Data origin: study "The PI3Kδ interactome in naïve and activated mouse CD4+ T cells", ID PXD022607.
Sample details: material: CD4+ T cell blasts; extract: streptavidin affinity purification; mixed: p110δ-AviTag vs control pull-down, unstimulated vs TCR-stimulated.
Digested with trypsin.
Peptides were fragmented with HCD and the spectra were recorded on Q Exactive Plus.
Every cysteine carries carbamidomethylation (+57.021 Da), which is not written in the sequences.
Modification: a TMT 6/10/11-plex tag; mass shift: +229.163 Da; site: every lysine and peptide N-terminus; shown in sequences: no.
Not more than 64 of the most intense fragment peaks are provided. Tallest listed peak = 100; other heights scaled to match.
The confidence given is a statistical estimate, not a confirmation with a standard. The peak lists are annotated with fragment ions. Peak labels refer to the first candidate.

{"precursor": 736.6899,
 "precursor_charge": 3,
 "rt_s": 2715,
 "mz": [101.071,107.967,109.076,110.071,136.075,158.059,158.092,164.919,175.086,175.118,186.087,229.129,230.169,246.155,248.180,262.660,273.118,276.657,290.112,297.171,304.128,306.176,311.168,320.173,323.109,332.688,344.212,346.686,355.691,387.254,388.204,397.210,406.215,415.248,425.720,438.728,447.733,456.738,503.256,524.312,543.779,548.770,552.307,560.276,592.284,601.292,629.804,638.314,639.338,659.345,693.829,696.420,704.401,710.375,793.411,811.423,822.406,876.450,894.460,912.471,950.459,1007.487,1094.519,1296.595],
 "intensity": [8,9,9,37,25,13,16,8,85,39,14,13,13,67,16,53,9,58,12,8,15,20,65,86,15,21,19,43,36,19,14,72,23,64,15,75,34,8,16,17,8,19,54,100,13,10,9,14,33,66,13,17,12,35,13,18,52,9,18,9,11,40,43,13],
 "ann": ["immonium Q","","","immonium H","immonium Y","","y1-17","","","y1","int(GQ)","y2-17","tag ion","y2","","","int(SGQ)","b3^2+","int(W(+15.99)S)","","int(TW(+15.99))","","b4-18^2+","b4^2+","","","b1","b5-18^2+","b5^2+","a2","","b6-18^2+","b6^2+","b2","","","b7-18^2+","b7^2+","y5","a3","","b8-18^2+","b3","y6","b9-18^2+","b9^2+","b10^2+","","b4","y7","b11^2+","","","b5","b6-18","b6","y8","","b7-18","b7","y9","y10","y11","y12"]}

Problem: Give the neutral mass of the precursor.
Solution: 2207.048 Da, where the mass equals 3 times (m/z − 1.00728).

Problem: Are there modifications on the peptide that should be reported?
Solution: Yes, this peptide has oxidation on W8.

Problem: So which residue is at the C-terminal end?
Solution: Arginine, i.e. R.

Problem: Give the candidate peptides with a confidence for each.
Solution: NAHSATTW(+15.99)SGQYVGGAEAR - 90%

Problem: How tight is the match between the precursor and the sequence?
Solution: Calc. m/z 736.6926, error -3.6 ppm.